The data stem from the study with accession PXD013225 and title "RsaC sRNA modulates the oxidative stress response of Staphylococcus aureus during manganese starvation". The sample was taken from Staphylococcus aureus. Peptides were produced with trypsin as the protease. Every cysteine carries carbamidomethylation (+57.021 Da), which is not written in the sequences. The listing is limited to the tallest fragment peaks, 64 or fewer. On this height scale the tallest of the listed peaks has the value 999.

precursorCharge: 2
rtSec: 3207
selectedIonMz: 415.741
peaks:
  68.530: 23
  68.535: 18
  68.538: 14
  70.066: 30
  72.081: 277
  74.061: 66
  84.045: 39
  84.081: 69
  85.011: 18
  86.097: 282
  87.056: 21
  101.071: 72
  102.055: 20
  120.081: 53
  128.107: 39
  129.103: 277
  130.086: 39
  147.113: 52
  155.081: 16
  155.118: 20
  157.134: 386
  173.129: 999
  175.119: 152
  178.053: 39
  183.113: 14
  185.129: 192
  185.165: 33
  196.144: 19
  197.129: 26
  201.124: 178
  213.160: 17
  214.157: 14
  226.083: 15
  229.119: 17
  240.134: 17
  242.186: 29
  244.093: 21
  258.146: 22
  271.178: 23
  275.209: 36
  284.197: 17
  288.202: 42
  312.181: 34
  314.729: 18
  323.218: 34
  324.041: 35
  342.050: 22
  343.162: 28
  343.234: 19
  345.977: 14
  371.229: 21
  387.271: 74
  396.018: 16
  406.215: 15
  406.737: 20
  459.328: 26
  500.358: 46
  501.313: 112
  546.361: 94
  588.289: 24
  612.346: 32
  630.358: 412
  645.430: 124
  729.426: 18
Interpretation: TVENVLR (99%)
Monoisotopic mass: 829.4658 Da; Matched intensity: 58%
Ion assignments:
ion	m/z
immonium V	72.081
a1	74.061
immonium E-H2O	84.045
immonium L/I	86.097
immonium N	87.056
immonium E	102.055
a2	173.129
y1	175.119
b2-H2O	183.113
int VL-CO	185.165
b2	201.124
int VL	213.160
int EN-H2O	226.083
int VE	229.119
int EN	244.093
y2-NH3	271.178
y2	288.202
int VEN	343.162
y3	387.271
prec-H2O++	406.737
y4	501.313
y5-H2O	612.346
y5	630.358
y6	729.426
Probable co-eluting peptide: ALVSALKK/2 at m/z 415.28, with y1 147.113, b2 185.129, y2 275.209, b3 284.197, b4 371.229, y4 459.328, y5 546.361, y6 645.430